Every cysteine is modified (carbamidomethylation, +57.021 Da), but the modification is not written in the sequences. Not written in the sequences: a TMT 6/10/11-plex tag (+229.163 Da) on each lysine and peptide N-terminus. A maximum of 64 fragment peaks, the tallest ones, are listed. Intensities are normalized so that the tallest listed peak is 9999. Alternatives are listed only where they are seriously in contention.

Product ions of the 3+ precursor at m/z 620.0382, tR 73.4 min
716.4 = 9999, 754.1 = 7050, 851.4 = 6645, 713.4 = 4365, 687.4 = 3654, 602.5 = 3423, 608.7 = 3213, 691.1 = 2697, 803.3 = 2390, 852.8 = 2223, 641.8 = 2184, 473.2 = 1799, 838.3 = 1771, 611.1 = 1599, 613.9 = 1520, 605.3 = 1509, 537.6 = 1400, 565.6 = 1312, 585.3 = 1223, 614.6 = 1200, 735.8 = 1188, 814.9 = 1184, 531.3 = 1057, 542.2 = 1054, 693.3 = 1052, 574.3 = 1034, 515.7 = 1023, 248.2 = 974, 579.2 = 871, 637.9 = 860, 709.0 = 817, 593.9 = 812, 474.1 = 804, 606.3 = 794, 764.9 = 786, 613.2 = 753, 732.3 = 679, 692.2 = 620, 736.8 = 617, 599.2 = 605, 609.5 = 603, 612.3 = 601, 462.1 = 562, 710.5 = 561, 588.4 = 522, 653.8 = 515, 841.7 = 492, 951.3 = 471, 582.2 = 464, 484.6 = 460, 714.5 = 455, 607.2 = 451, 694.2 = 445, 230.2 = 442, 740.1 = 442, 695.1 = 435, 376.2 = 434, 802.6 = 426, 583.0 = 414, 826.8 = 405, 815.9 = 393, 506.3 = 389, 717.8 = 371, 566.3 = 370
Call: TSLYFLFQRPK, high
PTMs: only the fixed ones; Precursor mass error: +0.5 ppm; Cleavages seen: 3 of 10; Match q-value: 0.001; Species: Mus musculus
Peaks accounted for:
376.2 → y1
473.2 → y2
531.3 → b3
693.3 → b9^2

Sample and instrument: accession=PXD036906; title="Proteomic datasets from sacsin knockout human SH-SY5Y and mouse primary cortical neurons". This sample is of Mus musculus origin. Enzymatic digestion was performed using trypsin. Fragmentation technique: CID. Fragments were measured at unit resolution, so match them within 0.5 m/z.